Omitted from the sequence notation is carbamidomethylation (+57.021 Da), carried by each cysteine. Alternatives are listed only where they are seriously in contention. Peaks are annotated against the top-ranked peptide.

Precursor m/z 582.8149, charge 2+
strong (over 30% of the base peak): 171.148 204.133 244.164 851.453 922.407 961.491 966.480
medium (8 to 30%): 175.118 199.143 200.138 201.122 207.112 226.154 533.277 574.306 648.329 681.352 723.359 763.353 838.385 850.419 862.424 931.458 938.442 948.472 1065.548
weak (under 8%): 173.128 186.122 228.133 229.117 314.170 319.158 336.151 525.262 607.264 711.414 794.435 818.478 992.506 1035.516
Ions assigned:
mz,ion
171.148,a2
186.122,y2-H2O
199.143,b2
204.133,y2
228.133,internal GLG
314.170,b3
525.262,y5
533.277,y11++
681.352,y7
794.435,y8
851.453,y9
948.472,y10-H2O
961.491,b10
966.480,y10
1065.548,y11
ID: VVDGLGVAIDGK, carrying a sodium ion in place of a proton (+21.982 Da) at an undetermined site (90%)

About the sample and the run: The sample was digested using trypsin. The instrument used was Q Exactive.